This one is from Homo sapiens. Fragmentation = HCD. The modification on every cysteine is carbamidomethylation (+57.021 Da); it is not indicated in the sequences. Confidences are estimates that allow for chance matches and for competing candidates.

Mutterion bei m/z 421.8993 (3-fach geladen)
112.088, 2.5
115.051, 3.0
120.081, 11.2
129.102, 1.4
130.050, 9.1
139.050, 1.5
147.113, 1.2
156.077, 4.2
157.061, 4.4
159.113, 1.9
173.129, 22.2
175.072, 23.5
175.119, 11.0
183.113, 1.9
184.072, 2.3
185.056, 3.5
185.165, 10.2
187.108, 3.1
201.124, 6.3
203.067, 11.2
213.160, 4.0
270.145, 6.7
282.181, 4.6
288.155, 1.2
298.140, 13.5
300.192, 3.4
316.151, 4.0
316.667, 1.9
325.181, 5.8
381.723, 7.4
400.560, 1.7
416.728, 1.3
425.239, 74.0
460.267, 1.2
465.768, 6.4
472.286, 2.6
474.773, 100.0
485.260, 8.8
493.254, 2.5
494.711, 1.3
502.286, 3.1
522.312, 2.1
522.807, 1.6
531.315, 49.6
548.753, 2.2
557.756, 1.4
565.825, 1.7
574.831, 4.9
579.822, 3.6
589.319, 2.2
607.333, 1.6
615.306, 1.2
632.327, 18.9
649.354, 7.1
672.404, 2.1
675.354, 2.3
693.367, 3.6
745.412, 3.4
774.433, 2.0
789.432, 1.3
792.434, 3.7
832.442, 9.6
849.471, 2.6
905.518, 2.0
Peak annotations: Imm-R-NH3 at 112.09 | Imm-F at 120.08 | VS-CO internal at 159.11 | SL-CO internal at 173.13 | a2 at 175.07 | y1 at 175.12 | SL-H2O internal at 183.11 | b2-H2O at 185.06 | LV-CO internal at 185.17 | VS internal at 187.11 | SL internal at 201.12 | b2 at 203.07 | LV internal at 213.16 | SLV-H2O internal at 282.18 | a3 at 288.16 | b3-H2O at 298.14 | SLV internal at 300.19 | b3 at 316.15 | y5-NH3++ at 316.67 | y5++ at 325.18 | y6++ at 381.72 | y7-NH3++ at 416.73 | y7++ at 425.24 | y8-H2O++ at 465.77 | y8++ at 474.77 | y4-NH3 at 485.26 | y4 at 502.29 | y9-H2O++ at 522.31 | y9-NH3++ at 522.81 | y9++ at 531.32 | y10-H2O++ at 565.83 | y10++ at 574.83 | y5-NH3 at 632.33 | y5 at 649.35 | y6-NH3 at 745.41 | y7-NH3 at 832.44 | y7 at 849.47
Sequence: DSLVSIFGNRR, probability 0.99
Calculated mass: 1262.6731 Da | Precursor mass error: +2.3 ppm | Intensity explained: 86% | Bonds covered: 8 of 10 | Protein: Peroxiredoxin-5, mitochondrial (PRDX5, P30044) | Order not shown by the fragments: G8-R10